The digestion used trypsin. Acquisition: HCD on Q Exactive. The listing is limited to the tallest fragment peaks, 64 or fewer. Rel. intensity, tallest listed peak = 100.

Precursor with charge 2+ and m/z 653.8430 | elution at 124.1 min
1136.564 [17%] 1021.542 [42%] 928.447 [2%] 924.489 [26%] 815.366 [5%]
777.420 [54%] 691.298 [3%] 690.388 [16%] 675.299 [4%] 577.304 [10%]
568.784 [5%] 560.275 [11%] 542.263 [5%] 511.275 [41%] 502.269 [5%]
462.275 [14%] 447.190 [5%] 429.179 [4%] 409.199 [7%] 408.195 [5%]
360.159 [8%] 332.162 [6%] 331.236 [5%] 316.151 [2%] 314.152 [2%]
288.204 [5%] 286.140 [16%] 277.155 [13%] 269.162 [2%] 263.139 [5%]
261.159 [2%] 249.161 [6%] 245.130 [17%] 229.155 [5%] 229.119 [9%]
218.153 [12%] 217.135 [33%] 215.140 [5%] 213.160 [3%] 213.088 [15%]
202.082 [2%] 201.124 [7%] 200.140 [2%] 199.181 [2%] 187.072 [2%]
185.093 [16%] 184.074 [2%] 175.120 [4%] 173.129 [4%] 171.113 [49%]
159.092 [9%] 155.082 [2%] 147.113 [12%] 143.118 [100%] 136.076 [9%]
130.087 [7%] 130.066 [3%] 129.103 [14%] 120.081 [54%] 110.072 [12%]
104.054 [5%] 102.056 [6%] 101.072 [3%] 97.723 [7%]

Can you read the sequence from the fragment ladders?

The neutral mass of the precursor (m/z 653.8430, 2+) is 1305.671 Da.

y series, reading in from the C-terminus, initial value water plus a proton (19.018):
y1 147.113: +128.095 = K
y2 218.153: +71.040 = A
y3 331.236: +113.083 = L/I
y4 462.275: +131.039 = M
y5 577.304: +115.029 = D
y6 690.388: +113.084 = L/I
y7 777.420: +87.032 = S
y8 924.489: +147.069 = F
y9 1021.542: +97.053 = P
y10 1136.564: +115.022 = D
Remainder from the last y ion to MH+: 170.11 = perhaps A + V, or G + L/I (order unknown)

b-ion series, N-terminus onward, starting at 1.007 (a proton):
b2 171.113: +170.106 = perhaps A + V, or G + L/I (order unknown)
b3 286.140: +115.027 = D

These singly charged ions give only part of the sequence: (170.106 Da)DPFSLDMLAK. L = Leu or Ile.

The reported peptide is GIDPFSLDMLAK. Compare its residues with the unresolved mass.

170.106: GI, 170.106 by calculation
Total: 1305.664 Da calculated, 1305.671 Da from the precursor.

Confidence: 0.99
Peaks accounted for: 104.054 is immonium M, 120.081 is immonium F, 129.103 is y1-H2O, 130.087 is y1-NH3, 143.118 is a2, 147.113 is y1, 171.113 is b2, 185.093 is int DP-CO, 200.140 is y2-H2O, 201.124 is y2-NH3, 213.088 is int DP, 217.135 is int PF-CO, 218.153 is y2, 229.119 is int ID, 245.130 is int PF, 286.140 is b3, 314.152 is int PFS-H2O, 316.151 is int SLD, 331.236 is y3, 332.162 is int PFS, 360.159 is int DPF, 447.190 is int DPFS, 462.275 is y4, 502.269 is y9-H2O++, 511.275 is y9++, 560.275 is y5-NH3, 568.784 is y10++, 577.304 is y5, 690.388 is y6, 777.420 is y7, 924.489 is y8, 1021.542 is y9, 1136.564 is y10